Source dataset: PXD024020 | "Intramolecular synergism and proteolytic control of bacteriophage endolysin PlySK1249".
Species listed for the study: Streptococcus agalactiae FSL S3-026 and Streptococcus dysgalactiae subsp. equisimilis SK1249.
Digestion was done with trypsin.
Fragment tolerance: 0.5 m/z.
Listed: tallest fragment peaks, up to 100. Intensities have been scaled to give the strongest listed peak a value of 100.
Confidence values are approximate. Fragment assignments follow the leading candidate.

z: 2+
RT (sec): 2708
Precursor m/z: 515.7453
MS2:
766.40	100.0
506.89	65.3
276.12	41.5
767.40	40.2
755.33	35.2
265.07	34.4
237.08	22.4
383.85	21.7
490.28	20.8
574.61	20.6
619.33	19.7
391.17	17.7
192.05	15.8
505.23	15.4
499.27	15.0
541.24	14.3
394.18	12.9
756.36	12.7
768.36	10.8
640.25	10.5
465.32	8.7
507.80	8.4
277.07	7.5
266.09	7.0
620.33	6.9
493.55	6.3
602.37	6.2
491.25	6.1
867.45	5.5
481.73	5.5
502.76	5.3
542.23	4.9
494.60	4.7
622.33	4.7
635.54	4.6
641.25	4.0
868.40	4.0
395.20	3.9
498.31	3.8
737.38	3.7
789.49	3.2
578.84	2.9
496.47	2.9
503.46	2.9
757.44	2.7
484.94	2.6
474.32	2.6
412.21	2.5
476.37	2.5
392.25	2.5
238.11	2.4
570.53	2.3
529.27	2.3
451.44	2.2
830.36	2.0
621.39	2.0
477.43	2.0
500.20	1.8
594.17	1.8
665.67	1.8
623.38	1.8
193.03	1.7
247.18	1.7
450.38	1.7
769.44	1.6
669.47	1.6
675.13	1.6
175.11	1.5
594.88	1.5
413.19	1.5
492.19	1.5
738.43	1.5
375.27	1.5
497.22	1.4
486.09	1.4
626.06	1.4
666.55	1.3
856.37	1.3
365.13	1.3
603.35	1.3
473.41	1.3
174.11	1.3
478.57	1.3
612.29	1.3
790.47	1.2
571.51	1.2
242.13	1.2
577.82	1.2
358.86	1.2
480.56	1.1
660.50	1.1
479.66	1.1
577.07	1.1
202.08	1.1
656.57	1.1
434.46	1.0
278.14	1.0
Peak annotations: 276.12 y2, 391.17 y3, 490.28 y4, 619.33 y5, 766.40 y6, 383.85 y6^2, 867.45 y7, 265.07 b2, 412.21 b3, 541.24 b4, 640.25 b5, 755.33 b6, 602.37 y5-17, 394.18 b3-18, 622.33 b5-18, 737.38 b6-18, 237.08 a2, 506.89 parent-18^2, 392.25 y3 iso1, 491.25 y4 iso1, 542.23 b4 iso1, 603.35 y5-17 iso1, 620.33 y5 iso1, 623.38 b5-18 iso1, 641.25 b5 iso1, 738.43 b6-18 iso1, 756.36 b6 iso1, 767.40 y6 iso1, 868.40 y7 iso1
Peptide call: YTFEVDTR (99%)
Mods: none
Monoisotopic mass: 1029.4767 Da
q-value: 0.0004